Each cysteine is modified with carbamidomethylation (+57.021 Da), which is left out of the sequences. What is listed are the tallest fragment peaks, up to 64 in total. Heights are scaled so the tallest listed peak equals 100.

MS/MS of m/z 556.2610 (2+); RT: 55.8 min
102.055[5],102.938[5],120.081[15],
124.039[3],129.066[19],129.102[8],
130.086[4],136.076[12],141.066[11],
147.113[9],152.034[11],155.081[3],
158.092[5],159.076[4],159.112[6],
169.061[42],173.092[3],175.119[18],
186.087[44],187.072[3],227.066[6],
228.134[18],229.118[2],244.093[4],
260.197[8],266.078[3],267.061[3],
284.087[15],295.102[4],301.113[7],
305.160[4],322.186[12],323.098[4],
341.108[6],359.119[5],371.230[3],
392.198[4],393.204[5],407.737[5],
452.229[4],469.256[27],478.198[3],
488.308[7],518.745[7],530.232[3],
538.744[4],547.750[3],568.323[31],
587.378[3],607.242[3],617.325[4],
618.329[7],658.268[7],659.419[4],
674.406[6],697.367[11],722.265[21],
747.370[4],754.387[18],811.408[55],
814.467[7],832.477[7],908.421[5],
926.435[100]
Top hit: GQDGGEVFFR, probability 99%
Mods: none
Calculated monoisotopic mass: 1110.5094 Da
Error: -1.8 ppm
Backbone bonds with an ion: 8 of 9
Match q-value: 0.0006
Precursor neutral mass: 1110.507 Da
Ion assignments:
m/z 102.055: imm(E)
m/z 120.081: imm(F)
m/z 158.092: a2
m/z 159.076: int. GE-CO
m/z 169.061: b2-NH3
m/z 175.119: y1
m/z 186.087: b2
m/z 187.072: int. GE
m/z 229.118: int. EV
m/z 244.093: int. QD
m/z 284.087: b3-NH3
m/z 301.113: b3
m/z 305.160: y2-NH3
m/z 322.186: y2
m/z 341.108: b4-NH3
m/z 359.119: int. DGGE
m/z 452.229: y3-NH3
m/z 469.256: y3
m/z 518.745: y9-H2O^2
m/z 547.750: precursor-NH3^2
m/z 568.323: y4
m/z 697.367: y5
m/z 754.387: y6
m/z 811.408: y7
m/z 908.421: y8-H2O
m/z 926.435: y8
Another precursor seems to contribute: KM[+15.9949]SDEDIGTSVVELK (3+, m/z 556.28): y1 147.113, y2 260.197, b4 478.198, y4 488.308, y5 587.378, b5 607.242, y6 674.406, b6 722.265, y8 832.477

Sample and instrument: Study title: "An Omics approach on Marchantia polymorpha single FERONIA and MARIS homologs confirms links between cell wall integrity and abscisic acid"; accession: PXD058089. Sample organism: Marchantia polymorpha. Recorded for this sample: run type: fraction series; material: thallus with rhizoids; pooled conditions: Tak-1, Tak-2, Mpfer-1, Mpmri-1; extract: strong cation exchange fractionation; fraction: SCX fraction 5. Proteins were cut into peptides with trypsin. The instrument was Q Exactive Plus, and the fragmentation method was HCD.